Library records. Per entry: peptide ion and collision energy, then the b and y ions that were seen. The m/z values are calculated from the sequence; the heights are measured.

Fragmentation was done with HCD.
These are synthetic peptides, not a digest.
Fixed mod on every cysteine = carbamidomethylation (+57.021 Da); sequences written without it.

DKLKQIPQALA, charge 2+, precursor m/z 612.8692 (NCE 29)
203.139 27 y2
244.129 13 b2
274.176 5 y3
357.213 11 b3
402.235 3 y4
412.255 2 b7(2+)
476.285 17 b8(2+)
485.308 5 b4
499.287 63 y5
511.803 100 b9(2+)
555.356 4 y10(2+)
568.345 56 b10(2+)
612.372 12 y6
613.367 50 b5
726.451 55 b6
823.504 4 b7
868.525 7 y8
951.562 11 b8
981.609 8 y9
1022.599 28 b9

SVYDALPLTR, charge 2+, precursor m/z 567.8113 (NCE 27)
175.119 2 y1
187.108 32 b2
350.171 3 b3
389.251 1 y3
465.198 4 b4
474.761 9 y8(2+)
486.303 87 y4
536.235 6 b5
599.388 27 y5
649.319 2 b6
670.425 40 y6
785.452 53 y7
948.515 100 y8

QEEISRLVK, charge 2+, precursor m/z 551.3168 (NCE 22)
147.113 88 y1
246.181 23 y2
258.108 58 b2
359.265 8 y3
387.151 21 b3
422.766 12 y7(2+)
428.730 28 b7(2+)
478.264 100 b8(2+)
500.235 16 b4
515.366 9 y4
602.398 37 y5
715.482 37 y6
743.368 9 b6
844.525 71 y7
856.452 22 b7
955.521 77 b8
973.568 16 y8

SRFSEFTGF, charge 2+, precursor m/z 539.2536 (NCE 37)
166.086 100 y1
223.108 52 y2
244.140 7 b2
324.155 5 y3
391.209 3 b3
428.203 2 b7(2+)
478.241 10 b4
607.283 80 b5
754.352 30 b6
855.400 15 b7
912.421 20 b8

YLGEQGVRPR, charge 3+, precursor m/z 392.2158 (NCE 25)
272.172 1 y2
277.155 3 b2
356.714 5 y6(2+)
421.236 2 y7(2+)
449.746 100 y8(2+)
506.288 34 y9(2+)